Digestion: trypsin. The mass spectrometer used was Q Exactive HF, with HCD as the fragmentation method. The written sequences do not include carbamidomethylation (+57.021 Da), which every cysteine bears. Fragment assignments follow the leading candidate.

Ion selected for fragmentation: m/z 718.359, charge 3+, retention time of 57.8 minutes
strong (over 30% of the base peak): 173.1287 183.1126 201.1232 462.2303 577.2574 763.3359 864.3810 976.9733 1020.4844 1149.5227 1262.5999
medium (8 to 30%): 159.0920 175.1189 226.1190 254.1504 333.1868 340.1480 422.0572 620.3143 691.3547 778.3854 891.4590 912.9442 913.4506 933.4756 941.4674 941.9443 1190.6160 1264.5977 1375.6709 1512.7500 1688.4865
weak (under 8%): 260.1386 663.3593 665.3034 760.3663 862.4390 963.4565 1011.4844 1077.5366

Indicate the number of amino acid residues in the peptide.
20 residues in total.

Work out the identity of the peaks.
imm(W) 159.0920 | a_2 173.1287 | y_1 175.1189 | b_2-H2O 183.1126 | b_2 201.1232 | internal PQ 226.1190 | b_3-H2O 254.1504 | y_3 333.1868 | y_4 462.2303 | y_5 577.2574 | b_8-H2O 760.3663 | y_6 763.3359 | b_8 778.3854 | y_7 864.3810 | b_9 891.4590 | y_16++ 912.9442 | y_16++ isotope 913.4506 | y_17++ 941.4674 | y_8 963.4565 | y_18++ 976.9733 | y_19-H2O++ 1011.4844 | y_9 1020.4844 | y_10 1149.5227 | b_12 1190.6160 | y_11 1262.5999 | y_12 1375.6709 | y_13 1512.7500

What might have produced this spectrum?
ISAGPQSHILEGVTWDEASR
Assignment confidence: secure